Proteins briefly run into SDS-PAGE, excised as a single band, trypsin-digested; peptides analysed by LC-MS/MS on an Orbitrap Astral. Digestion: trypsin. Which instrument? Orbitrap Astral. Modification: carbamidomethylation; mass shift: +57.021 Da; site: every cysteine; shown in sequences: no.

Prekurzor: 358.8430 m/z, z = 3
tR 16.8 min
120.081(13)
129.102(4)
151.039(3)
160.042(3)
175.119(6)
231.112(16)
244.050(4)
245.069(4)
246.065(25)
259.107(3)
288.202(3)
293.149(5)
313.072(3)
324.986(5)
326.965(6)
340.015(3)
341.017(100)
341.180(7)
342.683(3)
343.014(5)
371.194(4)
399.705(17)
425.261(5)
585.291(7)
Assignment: EFGGVCHLR
Estimated probability: 99%
Formula: C46H71N15O13S
Monoisotopic mass: 1073.5076 Da
Explained intensity: 26%
Backbone bonds with an ion: 7 of 8
Ion assignments:
120.081(13) <F immonium>
129.102(4) <unassigned>
151.039(3) <unassigned>
160.042(3) <unassigned>
175.119(6) <y1>
231.112(16) <unassigned>
244.050(4) <unassigned>
245.069(4) <unassigned>
246.065(25) <unassigned>
259.107(3) <b2-H2O>
288.202(3) <y2>
293.149(5) <y4++>
313.072(3) <unassigned>
324.986(5) <unassigned>
326.965(6) <unassigned>
340.015(3) <unassigned>
341.017(100) <unassigned>
341.180(7) <unassigned>
342.683(3) <y5++>
343.014(5) <unassigned>
371.194(4) <y6++>
399.705(17) <y7++>
425.261(5) <y3>
585.291(7) <y4>